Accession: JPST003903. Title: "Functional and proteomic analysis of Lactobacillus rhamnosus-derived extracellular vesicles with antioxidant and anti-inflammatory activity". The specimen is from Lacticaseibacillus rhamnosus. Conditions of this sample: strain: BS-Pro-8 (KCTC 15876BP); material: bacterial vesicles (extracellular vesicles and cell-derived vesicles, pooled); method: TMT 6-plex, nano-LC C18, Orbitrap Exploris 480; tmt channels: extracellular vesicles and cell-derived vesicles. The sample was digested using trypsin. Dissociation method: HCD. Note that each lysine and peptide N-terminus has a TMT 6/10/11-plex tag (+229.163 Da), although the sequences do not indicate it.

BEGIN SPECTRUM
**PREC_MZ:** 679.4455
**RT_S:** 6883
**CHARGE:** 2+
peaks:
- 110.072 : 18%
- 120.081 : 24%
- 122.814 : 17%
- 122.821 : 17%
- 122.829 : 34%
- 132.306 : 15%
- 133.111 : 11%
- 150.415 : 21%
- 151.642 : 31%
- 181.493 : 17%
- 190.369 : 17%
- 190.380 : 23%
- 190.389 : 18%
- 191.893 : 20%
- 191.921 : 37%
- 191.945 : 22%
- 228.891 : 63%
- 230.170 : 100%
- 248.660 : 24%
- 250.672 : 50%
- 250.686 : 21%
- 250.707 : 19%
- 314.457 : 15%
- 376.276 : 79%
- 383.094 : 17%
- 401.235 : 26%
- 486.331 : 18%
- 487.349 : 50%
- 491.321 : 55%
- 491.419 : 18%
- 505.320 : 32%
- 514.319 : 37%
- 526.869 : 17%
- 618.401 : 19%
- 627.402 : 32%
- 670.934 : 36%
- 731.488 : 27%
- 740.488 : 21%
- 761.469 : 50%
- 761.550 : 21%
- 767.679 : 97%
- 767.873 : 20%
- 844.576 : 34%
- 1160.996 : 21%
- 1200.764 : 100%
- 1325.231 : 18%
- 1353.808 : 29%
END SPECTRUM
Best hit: GNIILLEK
Confidence in the match: 0.99
Other possibilities: n/a
Precursor error: +1.3 ppm
Explained intensity: 29%
Bonds covered: 6 of 7
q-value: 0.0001
Protein: Arginine--tRNA ligase (argS, A0AAC9LYU3)
Observed mass: 1356.876 Da
Order not shown by the fragments: G1-N2
Peak labels: y1 = 376.28 | y2 = 505.32 | y3 = 618.40 | y4 = 731.49 | y5 = 844.58 | b2 = 401.24 | b3 = 514.32 | b4 = 627.40 | b5 = 740.49 | p-NH3++ = 670.93 | intact tag = 230.17